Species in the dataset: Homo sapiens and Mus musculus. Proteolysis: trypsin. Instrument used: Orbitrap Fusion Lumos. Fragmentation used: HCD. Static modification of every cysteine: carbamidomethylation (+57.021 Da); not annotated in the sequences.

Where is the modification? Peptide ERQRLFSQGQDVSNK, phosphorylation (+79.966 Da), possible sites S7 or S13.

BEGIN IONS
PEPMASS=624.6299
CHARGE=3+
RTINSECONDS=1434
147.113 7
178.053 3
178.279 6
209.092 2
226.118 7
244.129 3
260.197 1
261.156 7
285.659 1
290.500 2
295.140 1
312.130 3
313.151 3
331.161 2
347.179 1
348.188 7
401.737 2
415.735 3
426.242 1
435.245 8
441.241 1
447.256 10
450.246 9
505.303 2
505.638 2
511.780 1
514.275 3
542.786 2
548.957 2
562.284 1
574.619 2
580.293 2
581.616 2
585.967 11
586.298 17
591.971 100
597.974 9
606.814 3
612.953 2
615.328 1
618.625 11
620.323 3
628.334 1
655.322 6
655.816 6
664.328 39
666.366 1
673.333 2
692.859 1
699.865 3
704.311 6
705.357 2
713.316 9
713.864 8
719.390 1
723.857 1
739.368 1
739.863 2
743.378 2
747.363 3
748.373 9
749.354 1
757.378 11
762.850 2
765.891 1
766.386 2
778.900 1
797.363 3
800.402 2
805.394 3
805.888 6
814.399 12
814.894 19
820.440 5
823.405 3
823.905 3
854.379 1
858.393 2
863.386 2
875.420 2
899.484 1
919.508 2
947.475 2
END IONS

A fit to y3+ at 348.188, y4+ at 447.256 and b11++ at 713.316 is obtained with S7 and not with S13. The peptide is ERQRLFS[Phospho]QGQDVSNK; the site is S7.

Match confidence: 99%
Ions assigned: 147.11 = y1+, 244.13 = y2-NH3+, 261.16 = y2+, 285.66 = b4++, 331.16 = y3-NH3+, 348.19 = y3+, 415.74 = b6++, 447.26 = y4+, 450.25 = b7-H3PO4++, 514.28 = b8-H3PO4++, 542.79 = b9-H3PO4++, 562.28 = y5+, 581.62 = y14+++, 591.97 = parent-H3PO4+++, 606.81 = b10-H3PO4++, 618.63 = parent-H2O+++, 664.33 = b11-H3PO4++, 666.37 = b5-NH3+, 704.31 = b11-H2O++, 713.32 = b11++, 713.86 = b12-H3PO4++, 747.36 = y7+, 757.38 = b13-H3PO4++, 762.85 = b12++, 797.36 = b13-H2O++, 814.40 = b14-H3PO4++, 814.89 = b14-H3PO4++ isotope, 854.38 = b14-H2O++, 858.39 = y8-NH3+, 863.39 = b14++, 875.42 = y8+, 899.48 = b7-H3PO4+